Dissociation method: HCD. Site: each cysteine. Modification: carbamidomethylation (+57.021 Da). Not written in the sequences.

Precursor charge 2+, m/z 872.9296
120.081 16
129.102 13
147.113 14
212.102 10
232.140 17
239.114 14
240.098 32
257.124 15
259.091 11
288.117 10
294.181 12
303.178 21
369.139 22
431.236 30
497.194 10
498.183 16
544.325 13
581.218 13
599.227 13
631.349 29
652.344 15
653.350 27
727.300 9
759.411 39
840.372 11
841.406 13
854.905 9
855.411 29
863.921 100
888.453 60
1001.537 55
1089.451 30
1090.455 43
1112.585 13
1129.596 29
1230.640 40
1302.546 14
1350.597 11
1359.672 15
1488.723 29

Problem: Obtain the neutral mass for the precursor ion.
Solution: Subtract 1.00728 from the m/z and multiply the result by 2: 1743.845 Da.

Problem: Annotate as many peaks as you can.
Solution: y2 (232.140); y3 (303.178); y4 (431.236); y5 (544.325); y6 (631.349); y7 (759.411); y8 (888.453); y9 (1001.537); y10 (1129.596); y11 (1230.640); y13 (1488.723); b2 (257.124); b2-H2O (239.114); b2-NH3 (240.098); b3-NH3 (369.139); b4-H2O (497.194); b4-NH3 (498.183); b5-NH3 (599.227); b7-NH3 (840.372); p-H2O 2+ (863.921); EE internal (259.091)

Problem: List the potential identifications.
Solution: QQEETQLEQSIQAGR
Match confidence: 0.99